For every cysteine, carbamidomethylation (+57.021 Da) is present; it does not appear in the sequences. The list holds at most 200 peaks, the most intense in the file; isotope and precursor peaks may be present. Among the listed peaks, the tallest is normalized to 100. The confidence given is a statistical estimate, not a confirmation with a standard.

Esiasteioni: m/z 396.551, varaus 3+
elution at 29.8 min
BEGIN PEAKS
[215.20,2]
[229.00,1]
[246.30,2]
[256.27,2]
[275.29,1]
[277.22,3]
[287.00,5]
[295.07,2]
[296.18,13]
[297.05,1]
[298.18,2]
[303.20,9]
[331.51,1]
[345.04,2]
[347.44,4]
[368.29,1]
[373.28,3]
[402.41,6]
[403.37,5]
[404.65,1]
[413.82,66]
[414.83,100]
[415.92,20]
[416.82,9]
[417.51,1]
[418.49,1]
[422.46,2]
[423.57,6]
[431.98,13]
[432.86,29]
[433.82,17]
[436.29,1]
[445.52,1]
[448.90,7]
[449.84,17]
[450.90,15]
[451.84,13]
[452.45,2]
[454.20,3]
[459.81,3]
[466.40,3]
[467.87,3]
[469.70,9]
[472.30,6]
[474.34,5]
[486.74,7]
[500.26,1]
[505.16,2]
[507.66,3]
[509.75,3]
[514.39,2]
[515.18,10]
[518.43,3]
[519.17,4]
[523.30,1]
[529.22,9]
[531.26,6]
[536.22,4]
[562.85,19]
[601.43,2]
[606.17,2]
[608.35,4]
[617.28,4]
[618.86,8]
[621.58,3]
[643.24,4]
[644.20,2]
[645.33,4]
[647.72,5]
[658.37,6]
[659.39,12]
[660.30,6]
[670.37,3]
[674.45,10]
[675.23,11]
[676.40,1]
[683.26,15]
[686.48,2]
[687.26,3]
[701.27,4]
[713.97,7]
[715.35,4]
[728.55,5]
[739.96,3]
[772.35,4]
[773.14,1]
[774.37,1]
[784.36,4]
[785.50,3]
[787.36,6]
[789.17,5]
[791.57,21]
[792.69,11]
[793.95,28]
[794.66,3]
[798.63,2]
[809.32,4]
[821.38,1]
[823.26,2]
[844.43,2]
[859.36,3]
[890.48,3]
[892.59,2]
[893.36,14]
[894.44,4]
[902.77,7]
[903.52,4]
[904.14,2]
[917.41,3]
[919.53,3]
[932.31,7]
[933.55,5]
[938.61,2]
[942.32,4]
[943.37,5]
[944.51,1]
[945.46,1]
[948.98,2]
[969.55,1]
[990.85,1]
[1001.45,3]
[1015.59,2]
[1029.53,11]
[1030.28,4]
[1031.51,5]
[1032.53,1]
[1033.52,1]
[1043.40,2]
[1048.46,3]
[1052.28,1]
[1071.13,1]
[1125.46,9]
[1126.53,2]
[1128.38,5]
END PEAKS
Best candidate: RVEEELEKR (highly likely, 90%)
Modified residues: none | Elemental formula: C49H86N16O18 | Explained intensity: 2% | Backbone bonds with an ion: 3 of 8 | Neutral mass: 1186.631 Da
Annotated peaks:
- 529.22: z4
- 787.36: z6
- 658.37: z5

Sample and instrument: Taxonomy: Mus musculus. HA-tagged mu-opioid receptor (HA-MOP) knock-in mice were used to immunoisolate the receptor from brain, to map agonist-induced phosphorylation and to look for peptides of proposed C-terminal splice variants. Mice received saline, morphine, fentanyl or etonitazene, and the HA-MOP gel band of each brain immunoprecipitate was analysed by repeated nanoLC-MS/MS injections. Conditions of this sample: material: brain HA immunoprecipitate, HA-MOP gel band; genotype: HA-MOP knock-in (HA-tagged Oprm1); treatment: etonitazene; dose: 30 µg/kg i.p; time: 30 min; extract: anti-HA immunoprecipitation, in-gel tryptic digest. Proteins were subjected to digestion with trypsin. Fragmentation was carried out by ETD, with LTQ Orbitrap Velos as the instrument. Low-resolution MS/MS; allow 0.5 m/z on fragment masses.